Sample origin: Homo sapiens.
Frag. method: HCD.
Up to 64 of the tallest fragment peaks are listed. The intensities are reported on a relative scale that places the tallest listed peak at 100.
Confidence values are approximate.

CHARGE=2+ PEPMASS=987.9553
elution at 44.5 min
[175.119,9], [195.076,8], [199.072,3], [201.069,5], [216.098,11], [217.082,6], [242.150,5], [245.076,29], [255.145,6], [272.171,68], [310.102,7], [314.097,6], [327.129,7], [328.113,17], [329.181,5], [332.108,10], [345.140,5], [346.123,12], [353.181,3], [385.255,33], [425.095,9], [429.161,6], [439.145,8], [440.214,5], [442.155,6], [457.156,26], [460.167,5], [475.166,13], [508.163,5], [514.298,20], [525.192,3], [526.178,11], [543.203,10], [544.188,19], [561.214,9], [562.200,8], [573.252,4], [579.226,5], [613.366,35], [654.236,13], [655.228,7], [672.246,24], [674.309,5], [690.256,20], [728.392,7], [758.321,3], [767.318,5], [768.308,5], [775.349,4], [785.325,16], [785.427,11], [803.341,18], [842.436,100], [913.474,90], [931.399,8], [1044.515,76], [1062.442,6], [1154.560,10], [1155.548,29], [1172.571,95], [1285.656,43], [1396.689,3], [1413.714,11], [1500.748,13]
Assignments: y_1 175.119, internal-TD-H2O 199.072, internal-SQ 216.098, internal-TD 217.082, internal-QI 242.150, internal-DE 245.076, y_2-NH3 255.145, y_2 272.171, internal-DES-H2O 314.097, internal-ESQ-H2O 327.129, b_3-H2O 328.113, internal-SQI 329.181, internal-DES 332.108, internal-ESQ 345.140, b_3 346.123, y_3 385.255, b_4-H2O 457.156, internal-DESQ 460.167, b_4 475.166, y_4 514.298, b_5-H2O 544.188, b_5 562.200, y_5 613.366, b_6-H2O 672.246, b_6 690.256, y_6 728.392, a_7 775.349, b_7-H2O 785.325, b_7 803.341, y_8 842.436, y_9 913.474, b_8 931.399, y_10 1044.515, b_9 1062.442, y_11-H2O 1154.560, y_11-NH3 1155.548, y_11 1172.571, y_12 1285.656, y_13-NH3 1396.689, y_13 1413.714, y_14 1500.748
Leading candidate: ETDESQIQMAGGDVELPR
Conf.: almost certain, 99%
Close rivals: n/a
PTMs: none | Elemental formula: C80H131N23O33S | Theoretical neutral mass: 1973.9000 Da | Intensity explained: 86% | Observed mass: 1973.896 Da